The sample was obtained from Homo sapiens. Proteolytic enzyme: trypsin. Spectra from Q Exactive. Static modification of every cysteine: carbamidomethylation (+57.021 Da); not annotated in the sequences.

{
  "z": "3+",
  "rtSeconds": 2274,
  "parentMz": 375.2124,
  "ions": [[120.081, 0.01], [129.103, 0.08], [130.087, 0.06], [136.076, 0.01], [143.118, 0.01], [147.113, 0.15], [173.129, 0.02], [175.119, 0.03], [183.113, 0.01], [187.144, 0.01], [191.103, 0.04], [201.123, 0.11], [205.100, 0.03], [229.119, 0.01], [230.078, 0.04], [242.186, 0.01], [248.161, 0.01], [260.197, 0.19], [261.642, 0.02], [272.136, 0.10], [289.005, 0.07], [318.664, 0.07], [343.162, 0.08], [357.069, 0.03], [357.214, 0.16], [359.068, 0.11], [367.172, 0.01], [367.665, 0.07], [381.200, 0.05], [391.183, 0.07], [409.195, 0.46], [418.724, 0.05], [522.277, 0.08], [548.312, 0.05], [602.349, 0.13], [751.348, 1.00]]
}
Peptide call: RDHINDIIK
Match probability: 99%
Other possibilities: n/a
Molecular formula: C48H82N16O15
Theoretical neutral mass: 1122.6146 Da
Precursor mass error: +0.7 ppm
Share of listed intensity explained: 82%
Bonds covered: 7 of 8
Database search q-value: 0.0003
Protein: Ras GTPase-activating-like protein IQGAP1 (IQGAP1, P46940)
Position in protein: 833-841
Species: Homo sapiens
Order not fixed by the main ion series: R1-D2
Ion assignments: 129.10 = y1-H2O+, 130.09 = y1-NH3+, 147.11 = y1+, 187.14 = y3++, 201.12 = internal DI-CO, 205.10 = b3++, 229.12 = internal DI, 230.08 = internal ND, 242.19 = y2-H2O+, 260.20 = y2+, 261.64 = b4++, 272.14 = b2+, 318.66 = b5++, 343.16 = internal IND, 367.17 = b6-H2O++, 367.67 = b6-NH3++, 381.20 = a3+, 391.18 = b3-H2O+, 409.20 = b3+, 522.28 = b4+, 602.35 = y5+, 751.35 = b6+